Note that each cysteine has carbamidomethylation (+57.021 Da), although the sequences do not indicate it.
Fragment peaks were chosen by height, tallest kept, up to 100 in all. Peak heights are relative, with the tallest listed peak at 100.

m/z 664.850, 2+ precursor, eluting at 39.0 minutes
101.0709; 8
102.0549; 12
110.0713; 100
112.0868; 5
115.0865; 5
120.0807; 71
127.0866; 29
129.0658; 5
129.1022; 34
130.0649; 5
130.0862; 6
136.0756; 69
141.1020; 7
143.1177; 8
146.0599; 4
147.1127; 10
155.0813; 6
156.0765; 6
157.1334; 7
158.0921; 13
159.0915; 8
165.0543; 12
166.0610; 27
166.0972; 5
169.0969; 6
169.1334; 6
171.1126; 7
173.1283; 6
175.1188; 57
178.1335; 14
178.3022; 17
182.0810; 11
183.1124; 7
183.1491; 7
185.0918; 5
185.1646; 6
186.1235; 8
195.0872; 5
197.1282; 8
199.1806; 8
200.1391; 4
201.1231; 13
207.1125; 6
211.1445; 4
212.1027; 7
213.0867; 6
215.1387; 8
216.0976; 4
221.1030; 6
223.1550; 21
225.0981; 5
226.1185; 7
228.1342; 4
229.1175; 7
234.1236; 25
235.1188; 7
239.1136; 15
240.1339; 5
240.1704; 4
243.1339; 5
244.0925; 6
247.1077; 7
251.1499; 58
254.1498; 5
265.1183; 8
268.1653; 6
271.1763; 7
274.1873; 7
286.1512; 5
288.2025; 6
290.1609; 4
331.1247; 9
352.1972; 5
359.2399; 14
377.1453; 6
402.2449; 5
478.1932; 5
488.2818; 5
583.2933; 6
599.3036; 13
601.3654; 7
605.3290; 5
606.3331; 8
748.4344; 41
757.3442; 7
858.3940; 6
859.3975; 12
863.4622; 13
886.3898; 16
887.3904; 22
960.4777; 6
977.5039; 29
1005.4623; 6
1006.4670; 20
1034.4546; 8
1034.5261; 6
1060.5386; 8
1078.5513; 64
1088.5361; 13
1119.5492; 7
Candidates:
  LHTNDFLEAIR, 99%
Mods: none | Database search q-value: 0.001 | Protein: Isocitrate dehydrogenase [NADP] (O3P69_013028, A0AAW0TS96) | Residues: 432-442 | Protein's organism: Scylla paramamosain | Specificity: one end was not made by the enzyme | Residues the ladder does not order: L1-H2
Assignments:
imm E	102.0549
imm H	110.0713
imm R-NH3	112.0868
imm F	120.0807
y1-NH3	158.0921
y1	175.1188
LE-CO internal	215.1387
TN internal	216.0976
HT-H2O internal	221.1030
a2	223.1550
HT internal	239.1136
LE internal	243.1339
b2	251.1499
y2-NH3	271.1763
y2	288.2025
TND internal	331.1247
b3	352.1972
y3	359.2399
NDF internal	377.1453
TNDF internal	478.1932
y4	488.2818
y10-H2O++	599.3036
y5	601.3654
y6	748.4344
y7	863.4622
y8-NH3	960.4777
y8	977.5039
y9-H2O	1060.5386
y9	1078.5513

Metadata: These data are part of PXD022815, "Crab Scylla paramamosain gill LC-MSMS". The sample analysed here came from Scylla paramamosain. Cleaved with trypsin. Instrument: Orbitrap Fusion Lumos, HCD.